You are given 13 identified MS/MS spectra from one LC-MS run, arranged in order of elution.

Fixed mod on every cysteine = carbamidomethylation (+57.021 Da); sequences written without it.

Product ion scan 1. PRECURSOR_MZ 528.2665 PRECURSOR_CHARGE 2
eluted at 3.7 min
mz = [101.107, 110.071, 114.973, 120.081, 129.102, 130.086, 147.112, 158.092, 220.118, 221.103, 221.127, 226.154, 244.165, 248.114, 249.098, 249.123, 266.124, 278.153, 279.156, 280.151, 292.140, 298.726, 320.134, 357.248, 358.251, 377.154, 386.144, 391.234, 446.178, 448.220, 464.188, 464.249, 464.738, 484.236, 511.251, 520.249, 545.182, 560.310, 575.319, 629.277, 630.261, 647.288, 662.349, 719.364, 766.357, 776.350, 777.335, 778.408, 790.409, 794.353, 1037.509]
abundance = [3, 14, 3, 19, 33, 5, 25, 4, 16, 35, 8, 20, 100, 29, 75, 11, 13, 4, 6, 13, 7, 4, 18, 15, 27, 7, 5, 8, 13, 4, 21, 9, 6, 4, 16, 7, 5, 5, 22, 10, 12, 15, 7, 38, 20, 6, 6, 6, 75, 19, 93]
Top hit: QHAGSPSFPK (0.99)
Chemical formula: C47H70N14O14 | Calculated monoisotopic mass: 1054.5196 Da | Precursor error: -1.1 ppm | Intensity explained: 61%
Ion assignments:
y1	147.112
y2	244.165
y3	391.234
y5	575.319
y6	662.349
y7	719.364
y8	790.409
b2	266.124
y1-H2O	129.102
y1-NH3	130.086
y2-H2O	226.154
y5-H2O++	279.156
b2-H2O	248.114
b2-NH3	249.098
b3-NH3	320.134
b4-NH3	377.154
b5-NH3	464.188
b7-H2O	647.288
b8-H2O	794.353
imm(K)	101.107
imm(H)	110.071
imm(F)	120.081

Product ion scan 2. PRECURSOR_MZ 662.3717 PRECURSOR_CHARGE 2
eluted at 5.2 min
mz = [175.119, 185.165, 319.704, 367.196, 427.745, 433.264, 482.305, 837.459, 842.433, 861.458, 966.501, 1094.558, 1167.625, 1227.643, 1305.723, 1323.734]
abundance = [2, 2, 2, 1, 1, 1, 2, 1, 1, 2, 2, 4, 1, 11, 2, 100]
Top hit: VLQESERPLPR (0.90)
Chemical formula: C57H98N18O18 | Calculated monoisotopic mass: 1322.7306 Da | Precursor error: -1.4 ppm | Intensity explained: 86%
Ion assignments:
y1	175.119
y4	482.305
y5++	319.704
y7++	427.745
b7	842.433
y7-NH3	837.459
y8-NH3	966.501
y9-NH3	1094.558
a2	185.165
prec	1323.734

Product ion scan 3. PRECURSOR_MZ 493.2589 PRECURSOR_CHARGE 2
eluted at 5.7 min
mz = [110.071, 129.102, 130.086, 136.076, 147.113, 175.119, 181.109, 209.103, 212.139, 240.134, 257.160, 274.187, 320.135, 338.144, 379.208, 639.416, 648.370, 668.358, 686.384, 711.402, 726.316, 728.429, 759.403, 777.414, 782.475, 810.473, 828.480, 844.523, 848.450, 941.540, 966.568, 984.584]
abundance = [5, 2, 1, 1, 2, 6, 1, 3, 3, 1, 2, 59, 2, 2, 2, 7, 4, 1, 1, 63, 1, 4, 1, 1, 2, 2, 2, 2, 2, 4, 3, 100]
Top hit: HAEPGFSLK (0.90)
Chemical formula: C45H68N12O13 | Calculated monoisotopic mass: 984.5029 Da | Precursor error: +0.4 ppm | Intensity explained: 10%
Ion assignments:
y1	147.113
y6	648.370
y7	777.414
y8	848.450
b2	209.103
b3	338.144
b7	726.316
y1-H2O	129.102
y1-NH3	130.086
y7-H2O	759.403
b3-H2O	320.135
a2	181.109
imm(H)	110.071

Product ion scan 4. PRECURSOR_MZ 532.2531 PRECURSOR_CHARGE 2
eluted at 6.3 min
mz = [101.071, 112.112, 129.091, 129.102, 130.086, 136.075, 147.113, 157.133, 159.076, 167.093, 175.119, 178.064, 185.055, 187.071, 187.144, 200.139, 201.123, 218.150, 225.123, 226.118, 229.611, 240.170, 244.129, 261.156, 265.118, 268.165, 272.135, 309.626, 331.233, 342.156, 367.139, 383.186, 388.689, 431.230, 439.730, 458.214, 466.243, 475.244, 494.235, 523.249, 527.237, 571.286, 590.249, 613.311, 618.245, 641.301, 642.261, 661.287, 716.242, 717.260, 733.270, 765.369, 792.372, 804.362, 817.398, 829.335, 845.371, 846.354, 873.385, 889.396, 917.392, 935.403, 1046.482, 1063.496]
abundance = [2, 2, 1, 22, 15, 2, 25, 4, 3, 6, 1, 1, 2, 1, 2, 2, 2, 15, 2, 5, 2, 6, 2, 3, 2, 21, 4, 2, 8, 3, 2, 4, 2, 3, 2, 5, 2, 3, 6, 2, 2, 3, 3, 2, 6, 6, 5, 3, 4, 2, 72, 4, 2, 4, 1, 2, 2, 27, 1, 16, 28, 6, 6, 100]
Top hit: RDWCDLAK (0.99)
Chemical formula: C45H70N14O14S | Calculated monoisotopic mass: 1062.4917 Da | Precursor error: -0.0 ppm | Intensity explained: 72%
Ion assignments:
y1	147.113
y2	218.150
y3	331.233
y6	792.372
b2	272.135
b3	458.214
b4	618.245
b4++	309.626
b5	733.270
b5++	367.139
b6	846.354
b7	917.392
y1-H2O	129.102
y1-NH3	130.086
y2-H2O	200.139
y2-NH3	201.123
b5-NH3	716.242
b6-NH3	829.335
a4	590.249
a7	889.396
prec-H2O++	523.249
prec	1063.496

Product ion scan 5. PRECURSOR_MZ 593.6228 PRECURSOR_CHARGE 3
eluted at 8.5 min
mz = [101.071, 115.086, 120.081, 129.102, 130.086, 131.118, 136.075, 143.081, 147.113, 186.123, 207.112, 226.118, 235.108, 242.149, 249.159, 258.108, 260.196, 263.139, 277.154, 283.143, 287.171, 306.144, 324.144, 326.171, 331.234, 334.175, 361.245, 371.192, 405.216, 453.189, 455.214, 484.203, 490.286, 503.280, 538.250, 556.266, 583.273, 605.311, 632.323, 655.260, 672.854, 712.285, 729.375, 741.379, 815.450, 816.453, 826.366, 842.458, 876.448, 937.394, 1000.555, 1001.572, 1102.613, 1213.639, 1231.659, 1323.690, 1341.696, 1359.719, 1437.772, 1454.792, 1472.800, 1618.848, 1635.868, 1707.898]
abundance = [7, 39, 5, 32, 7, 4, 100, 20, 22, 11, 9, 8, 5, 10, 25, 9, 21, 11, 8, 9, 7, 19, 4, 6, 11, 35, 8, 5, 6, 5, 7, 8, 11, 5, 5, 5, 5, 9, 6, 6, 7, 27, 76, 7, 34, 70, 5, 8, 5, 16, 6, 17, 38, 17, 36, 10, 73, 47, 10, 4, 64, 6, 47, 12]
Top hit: WHEMAGPQLPEGEAVK (0.99)
Chemical formula: C79H119N21O24S | Calculated monoisotopic mass: 1777.8458 Da | Precursor error: +0.5 ppm | Intensity explained: 19%
Ion assignments:
y1	147.113
y5	503.280
y6	632.323
y7	729.375
y8	842.458
b2	324.144
b3	453.189
b5	655.260
b6	712.285
b8	937.394
y1-H2O	129.102
y1-NH3	130.086
imm(Q)	101.071

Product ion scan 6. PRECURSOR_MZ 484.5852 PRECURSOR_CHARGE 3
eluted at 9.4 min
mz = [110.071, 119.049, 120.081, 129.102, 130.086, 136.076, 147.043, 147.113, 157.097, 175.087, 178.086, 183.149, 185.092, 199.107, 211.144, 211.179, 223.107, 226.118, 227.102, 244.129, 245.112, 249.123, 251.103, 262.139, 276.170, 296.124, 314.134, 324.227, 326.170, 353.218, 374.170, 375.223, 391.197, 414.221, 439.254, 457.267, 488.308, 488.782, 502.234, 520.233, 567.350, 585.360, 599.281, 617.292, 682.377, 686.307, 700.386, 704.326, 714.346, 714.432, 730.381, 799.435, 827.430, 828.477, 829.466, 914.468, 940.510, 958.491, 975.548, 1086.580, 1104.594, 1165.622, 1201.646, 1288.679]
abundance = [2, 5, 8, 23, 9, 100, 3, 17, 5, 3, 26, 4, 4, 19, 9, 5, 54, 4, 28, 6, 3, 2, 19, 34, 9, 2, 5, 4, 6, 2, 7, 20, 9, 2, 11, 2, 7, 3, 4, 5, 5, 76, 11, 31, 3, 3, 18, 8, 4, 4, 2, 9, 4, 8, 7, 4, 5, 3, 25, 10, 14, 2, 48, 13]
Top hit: YSPEFKDPLIDK (0.99)
Chemical formula: C68H102N14O21 | Calculated monoisotopic mass: 1450.7344 Da | Precursor error: -0.4 ppm | Intensity explained: 84%
Ion assignments:
y1	147.113
y2	262.139
y3	375.223
y4	488.308
y5	585.360
y6	700.386
y7	828.477
y8	975.548
y9	1104.594
y10	1201.646
y11	1288.679
b2	251.103
y1-H2O	129.102
y1-NH3	130.086
y2-H2O	244.129
y2-NH3	245.112
y5-H2O	567.350
y6-H2O	682.377
y9-H2O	1086.580
a2	223.107
SP-CO internal	157.097
PL-CO internal	183.149
SP internal	185.092
PE-CO internal	199.107
PL internal	211.144
PE internal	227.102
FK internal	276.170
SPE-H2O internal	296.124
SPE internal	314.134
PLI internal	324.227
DPL internal	326.170
PEF internal	374.170
FKD internal	391.197
DPLI internal	439.254
PEFKD internal	617.292
PEFKDP internal	714.346
imm(F)	120.081
imm(Y)	136.076

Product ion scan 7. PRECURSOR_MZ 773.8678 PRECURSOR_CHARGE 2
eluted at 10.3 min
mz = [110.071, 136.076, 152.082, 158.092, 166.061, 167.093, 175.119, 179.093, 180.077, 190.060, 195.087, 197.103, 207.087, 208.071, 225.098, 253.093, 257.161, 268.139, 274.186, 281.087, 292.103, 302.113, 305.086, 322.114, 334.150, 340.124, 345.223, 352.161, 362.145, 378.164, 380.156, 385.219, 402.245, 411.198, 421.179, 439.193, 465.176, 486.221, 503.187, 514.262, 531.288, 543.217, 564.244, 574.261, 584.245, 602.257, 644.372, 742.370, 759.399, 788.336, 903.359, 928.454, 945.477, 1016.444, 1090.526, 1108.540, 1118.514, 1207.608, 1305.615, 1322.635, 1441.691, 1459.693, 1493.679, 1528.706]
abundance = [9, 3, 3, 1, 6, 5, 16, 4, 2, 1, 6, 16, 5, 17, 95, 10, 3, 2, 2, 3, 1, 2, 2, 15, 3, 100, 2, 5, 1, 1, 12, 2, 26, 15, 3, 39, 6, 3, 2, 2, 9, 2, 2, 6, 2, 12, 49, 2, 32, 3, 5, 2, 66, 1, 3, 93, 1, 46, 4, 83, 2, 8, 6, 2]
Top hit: SHDVYWDIEGAVR (0.99)
Chemical formula: C69H99N19O22 | Calculated monoisotopic mass: 1545.7212 Da | Precursor error: -0.1 ppm | Intensity explained: 90%
Ion assignments:
y1	175.119
y2	274.186
y3	345.223
y4	402.245
y5	531.288
y6	644.372
y7	759.399
y8	945.477
y9	1108.540
y10	1207.608
y11	1322.635
y12	1459.693
b2	225.098
b3	340.124
b4	439.193
b5	602.257
b6	788.336
b7	903.359
b8	1016.444
y1-NH3	158.092
y2-NH3	257.161
y4-NH3	385.219
y5-NH3	514.262
y7-NH3	742.370
y8-NH3	928.454
y9-H2O	1090.526
y11-NH3	1305.615
y12-H2O	1441.691
b2-H2O	207.087
b3-H2O	322.114
b4-H2O	421.179
b5-H2O	584.245
b9-H2O++	564.244
a2	197.103
a4	411.198
a5	574.261
HD internal	253.093
WD internal	302.113
HDV internal	352.161
DVY internal	378.164
YWD internal	465.176
imm(H)	110.071
imm(Y)	136.076

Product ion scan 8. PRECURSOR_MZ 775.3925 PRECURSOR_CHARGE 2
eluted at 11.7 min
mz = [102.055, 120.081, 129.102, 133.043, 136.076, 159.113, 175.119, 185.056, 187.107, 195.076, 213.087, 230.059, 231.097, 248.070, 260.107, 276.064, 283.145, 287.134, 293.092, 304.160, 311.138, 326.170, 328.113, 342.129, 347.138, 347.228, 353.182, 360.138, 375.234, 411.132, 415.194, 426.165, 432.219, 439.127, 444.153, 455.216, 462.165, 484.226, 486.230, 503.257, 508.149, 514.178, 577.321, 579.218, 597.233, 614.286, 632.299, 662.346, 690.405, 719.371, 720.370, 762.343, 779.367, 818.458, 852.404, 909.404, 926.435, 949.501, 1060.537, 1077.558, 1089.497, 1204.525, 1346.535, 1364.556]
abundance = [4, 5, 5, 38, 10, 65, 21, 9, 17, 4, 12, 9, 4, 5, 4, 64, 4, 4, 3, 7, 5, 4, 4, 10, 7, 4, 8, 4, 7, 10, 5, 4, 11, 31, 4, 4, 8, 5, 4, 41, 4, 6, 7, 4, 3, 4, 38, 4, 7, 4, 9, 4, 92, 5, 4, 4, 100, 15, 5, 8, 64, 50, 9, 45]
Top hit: ETELQMQLTESLK (0.90)
Chemical formula: C65H112N16O25S | Calculated monoisotopic mass: 1548.7705 Da | Precursor error: -0.0 ppm | Intensity explained: 10%
Ion assignments:
y3	347.228
y5	577.321
y6	690.405
y7	818.458
y8	949.501
y9	1077.558
b2	231.097
b3	360.138
y1-H2O	129.102
y9-NH3	1060.537
b2-H2O	213.087
b3-H2O	342.129
b4-H2O	455.216
a1	102.055

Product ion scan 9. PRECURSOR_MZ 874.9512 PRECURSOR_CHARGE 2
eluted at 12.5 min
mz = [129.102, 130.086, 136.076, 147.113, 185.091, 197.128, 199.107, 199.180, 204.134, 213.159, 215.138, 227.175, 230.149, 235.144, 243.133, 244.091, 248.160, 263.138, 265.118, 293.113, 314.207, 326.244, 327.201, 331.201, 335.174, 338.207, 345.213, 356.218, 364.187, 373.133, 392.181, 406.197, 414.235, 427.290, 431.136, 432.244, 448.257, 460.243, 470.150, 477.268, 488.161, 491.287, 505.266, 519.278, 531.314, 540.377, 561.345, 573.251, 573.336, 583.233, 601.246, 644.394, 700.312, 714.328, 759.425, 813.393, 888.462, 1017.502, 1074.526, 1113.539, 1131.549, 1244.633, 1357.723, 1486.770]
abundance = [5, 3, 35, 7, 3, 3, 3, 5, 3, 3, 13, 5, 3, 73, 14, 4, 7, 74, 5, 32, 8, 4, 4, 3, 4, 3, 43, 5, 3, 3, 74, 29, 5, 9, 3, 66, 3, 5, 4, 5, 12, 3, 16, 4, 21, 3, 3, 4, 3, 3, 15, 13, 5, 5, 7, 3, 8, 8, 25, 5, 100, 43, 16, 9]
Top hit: VYELLGGEEDIVSPTK (0.99)
Chemical formula: C78H125N17O28 | Calculated monoisotopic mass: 1747.8880 Da | Precursor error: -0.1 ppm | Intensity explained: 88%
Ion assignments:
y1	147.113
y2	248.160
y3	345.213
y4	432.244
y5	531.314
y6	644.394
y7	759.425
y8	888.462
y9	1017.502
y10	1074.526
y11	1131.549
y12	1244.633
y13	1357.723
y14	1486.770
b2	263.138
b3	392.181
b4	505.266
y1-H2O	129.102
y1-NH3	130.086
y2-H2O	230.149
y3-H2O	327.201
y4-H2O	414.235
y11-H2O	1113.539
a2	235.144
a3	364.187
a4	477.268
SP internal	185.091
PT internal	199.107
LL-CO internal	199.180
IV internal	213.159
EL-CO internal	215.138
LL internal	227.175
EL internal	243.133
GGE internal	244.091
YE-CO internal	265.118
YE internal	293.113
ELL-H2O internal	338.207
ELL internal	356.218
GGEE internal	373.133
YEL internal	406.197
YELL internal	519.278
imm(Y)	136.076

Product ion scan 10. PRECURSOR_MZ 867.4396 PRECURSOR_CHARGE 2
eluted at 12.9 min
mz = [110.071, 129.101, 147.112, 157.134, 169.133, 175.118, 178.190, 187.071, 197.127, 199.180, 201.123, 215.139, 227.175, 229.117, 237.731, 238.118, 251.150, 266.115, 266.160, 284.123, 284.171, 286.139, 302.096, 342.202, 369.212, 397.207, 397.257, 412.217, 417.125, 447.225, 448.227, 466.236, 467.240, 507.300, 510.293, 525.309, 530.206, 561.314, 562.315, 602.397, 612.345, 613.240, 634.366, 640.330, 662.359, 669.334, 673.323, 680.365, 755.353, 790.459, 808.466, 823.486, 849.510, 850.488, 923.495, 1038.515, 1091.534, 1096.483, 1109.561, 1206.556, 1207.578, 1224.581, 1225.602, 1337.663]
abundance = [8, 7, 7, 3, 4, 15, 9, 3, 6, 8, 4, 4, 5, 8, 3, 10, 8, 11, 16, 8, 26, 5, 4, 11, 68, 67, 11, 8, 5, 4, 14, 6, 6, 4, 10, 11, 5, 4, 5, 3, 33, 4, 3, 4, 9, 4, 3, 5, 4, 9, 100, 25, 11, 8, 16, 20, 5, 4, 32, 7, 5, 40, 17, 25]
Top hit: [Gln->pyro-Glu]-QTALLDADDPVSQLHK (0.99)
Chemical formula: C75H120N20O27 | Calculated monoisotopic mass: 1732.8632 Da | Precursor error: +0.8 ppm | Intensity explained: 77%
Ion assignments:
y1	147.112
y2	284.171
y3	397.257
y4	525.309
y5	612.345
y7	808.466
y8	923.495
y9	1038.515
y10	1109.561
y11	1224.581
y12	1337.663
y12++	669.334
b3	284.123
b4	397.207
b5	510.293
y1-H2O	129.101
y2-H2O	266.160
y4-H2O	507.300
y7-H2O	790.459
y10-H2O	1091.534
b3-H2O	266.115
a4	369.212
PV-CO internal	169.133
DA internal	187.071
PV internal	197.127
LL-CO internal	199.180
LD-CO internal	201.123
LL internal	227.175
LD internal	229.117
LH internal	251.150
DAD internal	302.096
LLD internal	342.202
PVSQ internal	412.217
DADD internal	417.125
SQLH internal	466.236
PVSQLH internal	662.359
imm(H)	110.071

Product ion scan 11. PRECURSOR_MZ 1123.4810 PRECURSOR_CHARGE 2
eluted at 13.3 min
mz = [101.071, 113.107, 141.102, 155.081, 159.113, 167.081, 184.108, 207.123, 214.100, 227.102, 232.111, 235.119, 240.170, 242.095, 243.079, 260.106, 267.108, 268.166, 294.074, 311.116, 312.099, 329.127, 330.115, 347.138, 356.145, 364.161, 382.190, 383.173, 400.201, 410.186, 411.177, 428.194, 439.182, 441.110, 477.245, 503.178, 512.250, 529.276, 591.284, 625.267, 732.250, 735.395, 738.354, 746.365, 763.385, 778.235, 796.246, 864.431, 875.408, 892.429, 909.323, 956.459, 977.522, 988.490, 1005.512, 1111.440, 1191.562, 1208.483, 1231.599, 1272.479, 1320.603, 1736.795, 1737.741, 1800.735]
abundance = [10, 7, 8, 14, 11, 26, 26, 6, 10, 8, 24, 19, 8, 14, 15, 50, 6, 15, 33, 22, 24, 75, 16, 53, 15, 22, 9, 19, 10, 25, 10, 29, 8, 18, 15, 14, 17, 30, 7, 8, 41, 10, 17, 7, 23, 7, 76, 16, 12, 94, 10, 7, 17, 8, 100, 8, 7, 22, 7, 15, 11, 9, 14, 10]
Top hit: QMSVPGIFNPHEIPEEM[Oxidation]CD (0.90)
Chemical formula: C95H144N24O33S3 | Calculated monoisotopic mass: 2244.9490 Da | Precursor error: -0.7 ppm | Intensity explained: 50%
Ion assignments:
y2	294.074
y3	441.110
y6	796.246
y7	909.323
y10	1272.479
y15	1800.735
b2	260.106
b3	347.138
y6-CH4SO	732.250
y6-H2O	778.235
y10-CH4SO	1208.483
b2-H2O	242.095
b2-NH3	243.079
b3-H2O	329.127
b3-NH3	330.115
b4-H2O	428.194
b9-H2O	956.459
b11-NH3	1191.562
b12-NH3	1320.603
a1	101.071
a2	232.111
PGI internal	268.166
PEE internal	356.145
PHE internal	364.161
PHEI internal	477.245
PEEM[Oxidation] internal	503.178
PGIFN internal	529.276

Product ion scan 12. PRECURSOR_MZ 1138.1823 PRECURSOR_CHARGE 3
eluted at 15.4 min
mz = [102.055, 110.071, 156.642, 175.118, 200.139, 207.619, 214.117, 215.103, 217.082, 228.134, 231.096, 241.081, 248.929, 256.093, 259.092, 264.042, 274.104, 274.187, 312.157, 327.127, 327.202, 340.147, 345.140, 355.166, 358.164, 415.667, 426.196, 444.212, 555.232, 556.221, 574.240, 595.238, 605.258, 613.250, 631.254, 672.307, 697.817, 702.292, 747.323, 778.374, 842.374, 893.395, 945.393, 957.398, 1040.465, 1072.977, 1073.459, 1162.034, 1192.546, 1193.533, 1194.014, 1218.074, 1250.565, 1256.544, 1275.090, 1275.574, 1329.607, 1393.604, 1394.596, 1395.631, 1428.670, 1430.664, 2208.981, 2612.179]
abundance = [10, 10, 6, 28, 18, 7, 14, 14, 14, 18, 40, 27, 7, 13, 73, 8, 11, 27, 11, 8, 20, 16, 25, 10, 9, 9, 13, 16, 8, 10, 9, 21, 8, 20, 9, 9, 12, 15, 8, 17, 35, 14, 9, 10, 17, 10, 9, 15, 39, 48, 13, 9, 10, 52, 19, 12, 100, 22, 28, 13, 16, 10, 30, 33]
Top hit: EEVDTGAVNLIESGACGAFVHGLEDEM[Oxidation]YEVR (0.90)
Chemical formula: C144H222N38O54S2 | Calculated monoisotopic mass: 3411.5235 Da | Precursor error: +0.5 ppm | Intensity explained: 63%
Ion assignments:
y1	175.118
y2	274.187
y6	842.374
y7	957.398
y10	1256.544
y11	1393.604
y23	2612.179
b2	259.092
b3	358.164
b5	574.240
b6	631.254
b7	702.292
y6-CH4SO	778.374
y7-CH4SO	893.395
y10-CH4SO	1192.546
y11-CH4SO	1329.607
y12-CH4SO	1428.670
b2-H2O	241.081
b3-H2O	340.147
b5-H2O	556.221
b6-H2O	613.250
a1	102.055
a2	231.096
GAV internal	228.134
DTG-H2O internal	256.093
DTG internal	274.104
VNL internal	327.202
DTGA internal	345.140
imm(H)	110.071
y11 iso1	1394.596

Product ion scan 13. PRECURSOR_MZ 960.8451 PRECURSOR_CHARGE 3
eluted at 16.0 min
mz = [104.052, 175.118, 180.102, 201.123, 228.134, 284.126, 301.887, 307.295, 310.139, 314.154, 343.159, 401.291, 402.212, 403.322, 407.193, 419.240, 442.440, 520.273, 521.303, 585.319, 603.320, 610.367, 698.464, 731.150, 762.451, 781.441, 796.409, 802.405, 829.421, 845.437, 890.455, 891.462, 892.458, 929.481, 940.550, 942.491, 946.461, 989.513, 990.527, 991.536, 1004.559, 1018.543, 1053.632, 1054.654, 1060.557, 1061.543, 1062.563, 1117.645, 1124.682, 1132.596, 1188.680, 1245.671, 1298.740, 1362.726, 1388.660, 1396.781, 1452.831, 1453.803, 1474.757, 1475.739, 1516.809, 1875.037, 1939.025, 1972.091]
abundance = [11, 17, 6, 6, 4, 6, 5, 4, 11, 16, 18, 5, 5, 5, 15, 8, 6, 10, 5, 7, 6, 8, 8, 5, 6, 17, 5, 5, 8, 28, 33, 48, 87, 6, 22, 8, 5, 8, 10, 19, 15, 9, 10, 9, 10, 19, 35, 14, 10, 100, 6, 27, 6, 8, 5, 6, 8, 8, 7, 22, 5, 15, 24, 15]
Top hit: LM[Oxidation]DKVELPPPDLGPSSALNQTLM[Oxidation]LLR (0.90)
Chemical formula: C126H214N32O40S2 | Calculated monoisotopic mass: 2879.5137 Da | Precursor error: -0.1 ppm | Intensity explained: 30%
Ion assignments:
y1	175.118
y3	401.291
y6	762.451
y8	1004.559
y9	1117.645
y10	1188.680
y12	1362.726
y14	1516.809
y18	1939.025
y19++	1018.543
b5	603.320
b7	845.437
b8	942.491
b9++	520.273
y8-CH4SO	940.550
y9-CH4SO	1053.632
y10-CH4SO	1124.682
y12-CH4SO	1298.740
y18-CH4SO	1875.037
y19-CH4SO	1972.091
b7-CH4SO	781.441
imm(M)	104.052

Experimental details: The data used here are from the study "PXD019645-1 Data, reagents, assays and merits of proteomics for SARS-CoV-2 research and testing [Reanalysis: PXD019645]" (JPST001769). Proteolysis: trypsin. MS instrument: Orbitrap Fusion Lumos.